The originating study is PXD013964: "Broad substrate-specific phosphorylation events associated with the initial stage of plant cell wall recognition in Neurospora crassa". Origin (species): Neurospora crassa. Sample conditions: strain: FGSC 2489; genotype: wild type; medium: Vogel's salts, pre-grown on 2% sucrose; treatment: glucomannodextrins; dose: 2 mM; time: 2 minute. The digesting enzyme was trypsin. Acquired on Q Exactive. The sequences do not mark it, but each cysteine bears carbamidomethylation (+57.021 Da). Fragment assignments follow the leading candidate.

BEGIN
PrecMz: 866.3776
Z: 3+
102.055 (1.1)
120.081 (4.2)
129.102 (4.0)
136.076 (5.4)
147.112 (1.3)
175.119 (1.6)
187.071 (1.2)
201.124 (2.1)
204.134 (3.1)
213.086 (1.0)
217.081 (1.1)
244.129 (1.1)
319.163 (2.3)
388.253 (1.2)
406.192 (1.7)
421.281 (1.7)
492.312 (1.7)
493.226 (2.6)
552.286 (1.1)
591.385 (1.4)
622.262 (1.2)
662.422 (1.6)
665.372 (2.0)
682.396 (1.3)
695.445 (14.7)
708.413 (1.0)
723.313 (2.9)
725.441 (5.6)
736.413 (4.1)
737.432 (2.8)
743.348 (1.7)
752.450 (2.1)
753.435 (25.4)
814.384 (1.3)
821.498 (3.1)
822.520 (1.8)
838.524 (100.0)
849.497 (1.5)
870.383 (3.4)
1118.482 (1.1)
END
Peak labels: 147.112 = y1 +K, 204.134 = y2 +G, 319.163 = y3 +N[Deamidated], 406.192 = y4 +S, 493.226 = y5 +S, 622.262 = y6 +E, 723.313 = y7 +T, 870.383 = y8 +F, 1118.482 = y10 +TF, 244.129 = b2 +KD, 743.348 = b7, 814.384 = b8 +A, 129.102 = y1-18, 102.055 = Imm-E, 120.081 = Imm-F, 136.076 = Imm-Y
Match: KDPDSTVAGEGGSYDTFFTESSN[Deamidated]GK
Posterior probability: 0.98
Next best: none in contention
Monoisotopic mass: 2596.1089 Da | Precursor mass error: +0.8 ppm | Bond coverage: 12 of 24 | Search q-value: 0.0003 | Measured neutral mass: 2596.111 Da | Stretches of unproven order: K1-D2, P3-V7, G9-D15, T16-F17